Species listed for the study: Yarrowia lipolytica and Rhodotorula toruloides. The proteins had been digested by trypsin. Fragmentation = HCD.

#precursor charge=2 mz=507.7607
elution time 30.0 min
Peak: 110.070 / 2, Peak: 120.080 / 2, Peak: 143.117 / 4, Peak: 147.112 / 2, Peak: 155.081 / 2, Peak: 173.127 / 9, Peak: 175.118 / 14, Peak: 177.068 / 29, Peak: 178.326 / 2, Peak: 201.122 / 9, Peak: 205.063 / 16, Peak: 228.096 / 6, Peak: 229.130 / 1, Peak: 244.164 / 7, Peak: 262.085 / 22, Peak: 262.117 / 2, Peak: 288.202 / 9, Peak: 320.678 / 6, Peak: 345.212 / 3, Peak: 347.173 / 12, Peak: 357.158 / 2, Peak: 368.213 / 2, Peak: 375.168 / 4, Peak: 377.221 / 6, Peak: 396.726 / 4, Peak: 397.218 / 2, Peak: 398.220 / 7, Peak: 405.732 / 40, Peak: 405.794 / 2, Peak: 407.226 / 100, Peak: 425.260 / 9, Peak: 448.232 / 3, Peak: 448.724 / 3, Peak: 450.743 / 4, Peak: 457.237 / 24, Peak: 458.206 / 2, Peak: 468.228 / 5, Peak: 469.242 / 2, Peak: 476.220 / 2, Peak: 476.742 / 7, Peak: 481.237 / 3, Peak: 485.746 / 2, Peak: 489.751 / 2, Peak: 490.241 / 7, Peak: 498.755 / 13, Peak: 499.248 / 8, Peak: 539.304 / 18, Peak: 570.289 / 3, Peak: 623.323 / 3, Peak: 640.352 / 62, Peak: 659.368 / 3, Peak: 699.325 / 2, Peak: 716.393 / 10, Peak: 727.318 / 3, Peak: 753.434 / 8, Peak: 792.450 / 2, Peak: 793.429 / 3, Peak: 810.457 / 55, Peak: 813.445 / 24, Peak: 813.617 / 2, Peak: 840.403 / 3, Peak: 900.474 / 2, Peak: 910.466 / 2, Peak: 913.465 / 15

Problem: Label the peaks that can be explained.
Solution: y1 +R 175.118, y2 +I 288.202, y3 +H 425.260, y4 +N 539.304, y5 +T 640.352, y5++ 320.678, y6 +L 753.434, y6++ 377.221, y7 +G 810.457, y7++ 405.732, y8 +C 913.465, y8++ 457.237, b2 +TC 205.063, b3 +G 262.085, b4 +L 375.168, b5 +T 476.220, b7 +NH 727.318, b8 +I 840.403, y5-NH3 623.323, y6-H2O++ 368.213, y7-H2O 792.450, y7-NH3 793.429, y7-H2O++ 396.726, y7-NH3++ 397.218, y8-H2O++ 448.232, y8-NH3++ 448.724, b4-H2O 357.158, b5-H2O 458.206, a2 177.068, a4 347.173, a7 699.325, prec-H2O++ 498.755, prec-NH3++ 499.248, imm(H) 110.070

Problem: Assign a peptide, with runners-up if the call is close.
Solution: TCGLTNHIR (very strong)